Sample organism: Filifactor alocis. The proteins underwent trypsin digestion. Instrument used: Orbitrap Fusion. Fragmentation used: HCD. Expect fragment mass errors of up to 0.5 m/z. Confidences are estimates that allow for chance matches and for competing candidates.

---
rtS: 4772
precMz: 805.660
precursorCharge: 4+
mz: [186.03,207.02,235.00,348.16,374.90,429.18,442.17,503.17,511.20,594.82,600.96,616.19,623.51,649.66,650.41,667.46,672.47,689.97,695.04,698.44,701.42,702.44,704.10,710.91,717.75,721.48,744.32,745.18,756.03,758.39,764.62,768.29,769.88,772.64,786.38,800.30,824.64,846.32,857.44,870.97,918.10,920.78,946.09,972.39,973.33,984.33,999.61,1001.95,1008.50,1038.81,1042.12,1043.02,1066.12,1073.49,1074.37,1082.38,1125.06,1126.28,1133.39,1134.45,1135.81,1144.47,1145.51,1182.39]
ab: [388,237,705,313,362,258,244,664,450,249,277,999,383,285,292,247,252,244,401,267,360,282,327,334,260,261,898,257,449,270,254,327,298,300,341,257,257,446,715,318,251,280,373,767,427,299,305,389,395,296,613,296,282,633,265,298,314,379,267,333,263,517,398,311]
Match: YALPNAEVMIHQPLGGAQGQATDIQIQAER
P(correct): 90%
Mods: none
Monoisotopic mass: 3218.6142 Da
Explained intensity: 42%
Bond coverage: 11 of 29
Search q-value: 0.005
Species: Filifactor alocis
Residues whose order the peaks leave open: Y1-A2, P4-G16, A17-Q18, G19-Q20, Q27-R30
Fragment ions: 207.02: a2+, 235.00: b2+, 348.16: b3+, 429.18: y7++, 503.17: y4+, 616.19: y5+, 744.32: y6+, 745.18: y6+ M+1, 846.32: b16++, 857.44: y7+, 918.10: y18-H2O++, 946.09: b18++, 972.39: y8+, 973.33: y8+ M+1, 1038.81: b20++, 1073.49: y9+, 1074.37: y9+ M+1, 1125.06: b22++, 1144.47: y10+, 1145.51: y10+ M+1, 1182.39: b23++